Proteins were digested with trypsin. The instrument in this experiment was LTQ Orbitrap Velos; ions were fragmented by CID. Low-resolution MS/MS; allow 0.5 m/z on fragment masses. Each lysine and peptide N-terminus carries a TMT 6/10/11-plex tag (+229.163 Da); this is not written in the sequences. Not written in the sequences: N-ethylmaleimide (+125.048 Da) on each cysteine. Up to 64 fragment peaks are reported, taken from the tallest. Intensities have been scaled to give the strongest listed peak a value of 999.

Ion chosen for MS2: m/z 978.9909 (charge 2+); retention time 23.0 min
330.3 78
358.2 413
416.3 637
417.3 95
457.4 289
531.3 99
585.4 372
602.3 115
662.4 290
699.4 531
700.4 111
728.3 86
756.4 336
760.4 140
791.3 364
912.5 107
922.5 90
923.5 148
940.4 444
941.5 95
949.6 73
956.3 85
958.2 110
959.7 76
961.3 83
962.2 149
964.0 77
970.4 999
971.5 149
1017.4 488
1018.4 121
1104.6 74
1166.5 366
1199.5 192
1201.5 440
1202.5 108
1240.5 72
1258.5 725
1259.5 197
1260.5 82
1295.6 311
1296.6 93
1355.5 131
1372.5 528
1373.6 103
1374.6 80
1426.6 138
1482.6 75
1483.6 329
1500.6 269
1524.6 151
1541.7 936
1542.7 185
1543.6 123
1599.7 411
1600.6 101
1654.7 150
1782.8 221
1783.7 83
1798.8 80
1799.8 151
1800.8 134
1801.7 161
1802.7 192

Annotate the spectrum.
330.3 → a(1)
358.2 → b(1)
416.3 → y(3)
417.3 → y(3) isotope
457.4 → b(2)
531.3 → y(4)
585.4 → b(3)
662.4 → y(5)
699.4 → b(4)
700.4 → b(4) isotope
728.3 → a(5)
756.4 → b(5)
791.3 → y(6)
912.5 → a(7)
922.5 → b(7)-H2O
923.5 → b(7)-NH3
940.4 → b(7)
941.5 → b(7) isotope
970.4 → precursor-H2O++
1017.4 → y(8)
1018.4 → y(8) isotope
1104.6 → y(9)
1166.5 → b(9)
1201.5 → y(10)
1202.5 → y(10) isotope
1240.5 → y(11)-H2O
1258.5 → y(11)
1259.5 → y(11) isotope
1295.6 → b(10)
1296.6 → b(10) isotope
1355.5 → y(12)-NH3
1372.5 → y(12)
1373.6 → y(12) isotope
1426.6 → b(11)
1482.6 → y(13)-H2O
1483.6 → y(13)-NH3
1500.6 → y(13)
1524.6 → b(12)-NH3
1541.7 → b(12)
1542.7 → b(12) isotope
1599.7 → y(14)
1600.6 → y(14) isotope
1654.7 → b(13)
1782.8 → b(14)
1783.7 → b(14) isotope

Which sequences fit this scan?
QVQNGPSPEEMDIQR
Confidence in the match: very strong

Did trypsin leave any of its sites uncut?
The peptide contains none.